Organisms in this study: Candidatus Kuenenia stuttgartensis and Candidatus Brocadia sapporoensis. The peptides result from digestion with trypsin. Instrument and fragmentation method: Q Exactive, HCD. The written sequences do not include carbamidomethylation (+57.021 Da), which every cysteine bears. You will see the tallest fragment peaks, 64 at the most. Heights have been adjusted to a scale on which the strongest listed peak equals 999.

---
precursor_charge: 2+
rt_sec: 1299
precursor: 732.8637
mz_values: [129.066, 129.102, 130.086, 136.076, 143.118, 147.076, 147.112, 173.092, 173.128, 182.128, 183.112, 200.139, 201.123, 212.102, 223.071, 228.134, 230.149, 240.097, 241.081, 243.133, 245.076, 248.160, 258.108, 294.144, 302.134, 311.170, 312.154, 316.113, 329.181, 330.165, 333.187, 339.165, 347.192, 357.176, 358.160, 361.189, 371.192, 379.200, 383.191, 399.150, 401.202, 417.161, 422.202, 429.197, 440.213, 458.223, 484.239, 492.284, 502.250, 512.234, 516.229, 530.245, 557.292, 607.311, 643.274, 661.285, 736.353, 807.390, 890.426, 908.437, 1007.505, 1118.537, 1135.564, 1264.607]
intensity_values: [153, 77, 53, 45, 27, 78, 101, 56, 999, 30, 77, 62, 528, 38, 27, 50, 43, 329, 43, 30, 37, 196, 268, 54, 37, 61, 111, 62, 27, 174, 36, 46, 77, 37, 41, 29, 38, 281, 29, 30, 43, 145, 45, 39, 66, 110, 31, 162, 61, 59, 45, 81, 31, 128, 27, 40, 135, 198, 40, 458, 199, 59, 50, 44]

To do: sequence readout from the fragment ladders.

The 2+ precursor at m/z 732.8637 corresponds to a neutral mass of 1463.713 Da.

y series, C-terminal end first, starting from the mass of water plus a proton (19.018):
y1 147.112: +128.094 = K
y2 248.160: +101.048 = T
y3 379.200: +131.040 = M
y4 492.284: +113.084 = L/I
y5 607.311: +115.027 = D
y6 736.353: +129.042 = E
y7 807.390: +71.037 = A
y8 908.437: +101.047 = T
y9 1007.505: +99.068 = V
y10 1135.564: +128.059 = Q
y11 1264.607: +129.043 = E
How far from the last y ion to MH+? 200.11 = a gap that may be L/I + S, or T + V (this step gives no order)

With a proton (1.007) as the starting point, the b ladder from the N-terminus reads:
b2 201.123: +200.116 = a gap that may be L/I + S, or T + V (this step gives no order)
b3 330.165: +129.042 = E
b4 458.223: +128.058 = Q
b5 557.292: +99.069 = V

That gives {200.116}EQVTAEDLMTK; these steps do not settle the rest. L stands for leucine or isoleucine, which have the same mass.

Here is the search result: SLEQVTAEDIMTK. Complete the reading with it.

Gap 200.116 -> SL (200.116)
Whole peptide: calculated 1463.718 Da, measured 1463.713.

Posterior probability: 99%
Annotation: 129.10 y1-18; 130.09 y1-17; 147.11 y1; 173.09 internal TA; 173.13 a2; 183.11 b2-18; 200.14 internal QV-28; 201.12 b2; 228.13 internal QV; 230.15 y2-18; 240.10 internal EQ-18; 243.13 internal LE; 245.08 internal ED; 248.16 y2; 258.11 internal EQ; 302.13 internal TAE; 311.17 internal QVT-18; 312.15 b3-18; 316.11 internal AED; 329.18 internal QVT; 330.17 b3; 339.17 internal EQV-18; 357.18 internal EQV; 358.16 internal EDI; 361.19 y3-18; 371.19 internal LEQ; 379.20 y3; 401.20 internal VTAE; 417.16 internal TAED; 429.20 internal AEDI; 440.21 b4-18; 458.22 b4; 492.28 y4; 557.29 b5; 607.31 y5; 736.35 y6; 807.39 y7; 890.43 y8-18; 908.44 y8; 1007.51 y9; 1118.54 y10-17; 1135.56 y10; 1264.61 y11